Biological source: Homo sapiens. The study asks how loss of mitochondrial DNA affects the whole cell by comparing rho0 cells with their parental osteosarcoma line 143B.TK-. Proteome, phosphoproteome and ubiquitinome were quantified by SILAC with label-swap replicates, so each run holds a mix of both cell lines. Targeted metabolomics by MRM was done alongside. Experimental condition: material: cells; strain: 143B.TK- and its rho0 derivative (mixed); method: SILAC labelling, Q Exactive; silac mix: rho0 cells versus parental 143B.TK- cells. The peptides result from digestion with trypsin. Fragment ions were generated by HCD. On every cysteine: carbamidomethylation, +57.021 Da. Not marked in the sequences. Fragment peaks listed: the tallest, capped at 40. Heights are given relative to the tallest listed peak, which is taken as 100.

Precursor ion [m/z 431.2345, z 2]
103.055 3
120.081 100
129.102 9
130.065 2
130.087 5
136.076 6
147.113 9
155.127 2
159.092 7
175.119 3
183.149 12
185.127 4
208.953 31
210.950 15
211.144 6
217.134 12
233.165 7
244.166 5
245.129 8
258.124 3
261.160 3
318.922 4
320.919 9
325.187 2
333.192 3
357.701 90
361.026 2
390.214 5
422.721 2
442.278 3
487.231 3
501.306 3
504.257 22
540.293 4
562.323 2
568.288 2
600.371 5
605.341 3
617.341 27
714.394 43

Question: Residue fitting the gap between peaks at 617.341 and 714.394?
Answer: The observed gap, 97.053, agrees with the residue mass of proline (P), 97.053.

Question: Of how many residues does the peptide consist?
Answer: Length: 7 residues.

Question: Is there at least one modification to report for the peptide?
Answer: No, nothing to report.

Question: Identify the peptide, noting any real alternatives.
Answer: FPINGWK [secure, 99%]

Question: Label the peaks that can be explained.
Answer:
147.113  y1
333.192  y2
390.214  y3
504.257  y4
617.341  y5
714.394  y6
357.701  y6^2
245.129  b2
129.102  y1-H2O
130.087  y1-NH3
487.231  y4-NH3
217.134  a2
422.721  precursor-NH3^2
183.149  internal PI-CO
211.144  internal PI
325.187  internal PIN
568.288  internal PINGW
120.081  immonium F
159.092  immonium W

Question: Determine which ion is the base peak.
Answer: m/z 120.081 represents immonium F, namely the immonium ion of phenylalanine.

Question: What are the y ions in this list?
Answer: y1, y2, y3, y4, y5 and y6.

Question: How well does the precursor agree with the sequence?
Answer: The expected m/z is 431.2345, making the error 0.0 ppm.